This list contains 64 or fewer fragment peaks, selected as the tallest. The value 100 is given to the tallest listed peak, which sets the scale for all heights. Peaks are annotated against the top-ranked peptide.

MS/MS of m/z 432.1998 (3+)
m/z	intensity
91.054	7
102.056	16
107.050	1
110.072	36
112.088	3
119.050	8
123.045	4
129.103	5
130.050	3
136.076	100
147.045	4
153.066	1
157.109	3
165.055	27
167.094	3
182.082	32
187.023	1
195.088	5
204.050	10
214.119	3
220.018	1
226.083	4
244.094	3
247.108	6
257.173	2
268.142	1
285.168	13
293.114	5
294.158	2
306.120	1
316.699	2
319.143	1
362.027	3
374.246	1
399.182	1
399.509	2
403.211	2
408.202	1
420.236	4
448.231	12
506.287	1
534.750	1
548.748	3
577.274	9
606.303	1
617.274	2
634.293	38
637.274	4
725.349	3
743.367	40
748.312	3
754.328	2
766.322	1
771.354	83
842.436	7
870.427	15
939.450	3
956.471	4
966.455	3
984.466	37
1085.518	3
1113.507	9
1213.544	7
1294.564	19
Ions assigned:
- y1, 182.082
- b2, 285.168
- b3, 448.231
- b4, 577.274
- b5, 634.293
- b6, 771.354
- b7, 870.427
- b8, 984.466
- b9, 1113.507
- y2-H2O, 293.114
- b2-NH3, 268.142
- b5-NH3, 617.274
- b6-NH3, 754.328
- b8-H2O, 966.455
- b9-NH3²⁺, 548.748
- a2, 257.173
- a3, 420.236
- a5, 606.303
- a8, 956.471
- a9, 1085.518
- GH-CO internal, 167.094
- GH internal, 195.088
- VN internal, 214.119
- NE-H2O internal, 226.083
- NE internal, 244.094
- GHV internal, 294.158
- GHVN internal, 408.202
- imm E, 102.056
- imm H, 110.072
- imm R-NH3, 112.088
- imm Y, 136.076
Suggested sequence: RQYEGHVNEY
Match confidence: 99%
Not ruled out: none
Formula: C56H79N17O19 | Error: +2.9 ppm | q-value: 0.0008 | Protein: DDB1- and CUL4-associated factor 4 (DCAF4, Q8WV16) | Residues: 406-415 | Protein's organism: Homo sapiens | Residues whose order the peaks leave open: R1-Q2

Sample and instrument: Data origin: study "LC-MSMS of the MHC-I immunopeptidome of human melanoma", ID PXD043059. The sample comes from Homo sapiens. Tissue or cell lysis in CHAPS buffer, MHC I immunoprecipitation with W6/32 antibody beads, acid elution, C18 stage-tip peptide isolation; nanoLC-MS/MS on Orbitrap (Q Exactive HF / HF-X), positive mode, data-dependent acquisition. Recorded for this sample: extract: MHC class I immunoprecipitated peptides. Digestion enzyme: none used.